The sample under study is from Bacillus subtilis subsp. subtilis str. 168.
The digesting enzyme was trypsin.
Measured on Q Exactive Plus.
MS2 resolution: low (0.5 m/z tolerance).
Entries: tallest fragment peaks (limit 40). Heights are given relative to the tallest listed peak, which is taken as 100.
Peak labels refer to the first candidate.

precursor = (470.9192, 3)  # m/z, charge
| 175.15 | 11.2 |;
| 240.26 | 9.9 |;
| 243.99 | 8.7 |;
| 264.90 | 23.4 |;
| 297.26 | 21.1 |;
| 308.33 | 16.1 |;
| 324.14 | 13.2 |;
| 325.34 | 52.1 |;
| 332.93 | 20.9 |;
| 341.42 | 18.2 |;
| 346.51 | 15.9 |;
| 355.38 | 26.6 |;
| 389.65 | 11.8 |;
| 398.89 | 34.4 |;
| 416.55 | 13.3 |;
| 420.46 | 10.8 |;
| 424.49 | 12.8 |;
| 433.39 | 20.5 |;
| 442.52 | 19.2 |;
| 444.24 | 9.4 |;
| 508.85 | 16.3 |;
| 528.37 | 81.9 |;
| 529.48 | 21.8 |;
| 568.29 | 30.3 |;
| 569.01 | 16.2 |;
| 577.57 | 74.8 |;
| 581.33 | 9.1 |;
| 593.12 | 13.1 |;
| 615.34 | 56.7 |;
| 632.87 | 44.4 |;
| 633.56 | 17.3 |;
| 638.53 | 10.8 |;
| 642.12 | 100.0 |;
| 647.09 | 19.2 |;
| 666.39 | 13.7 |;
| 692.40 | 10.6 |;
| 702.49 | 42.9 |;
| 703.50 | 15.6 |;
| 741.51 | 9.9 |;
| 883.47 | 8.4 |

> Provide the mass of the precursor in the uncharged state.
The calculation (m/z − 1.00728) × 3 returns 1409.736 Da.

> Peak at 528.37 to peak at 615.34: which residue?
The interval measures 86.97 and matches serine (S), residue mass 87.03.

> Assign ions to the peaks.
175.15 → y1
528.37 → y4
264.90 → y4++
615.34 → y5
308.33 → y5++
702.49 → y6
508.85 → y9++
577.57 → y10++
642.12 → y11++
355.38 → b6++
398.89 → b7++
883.47 → b8
442.52 → b8++
240.26 → b2-H2O
433.39 → b8-H2O++
529.48 → y4 isotope
703.50 → y6 isotope

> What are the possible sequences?
KEHTNVSSPQKR
Certainty: firm, 99%

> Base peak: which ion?
m/z 642.12: y11++, the last 11 residues (EHTNVSSPQKR), charge 2+.

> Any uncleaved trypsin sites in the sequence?
Count: 2. Location: after K1 and K11.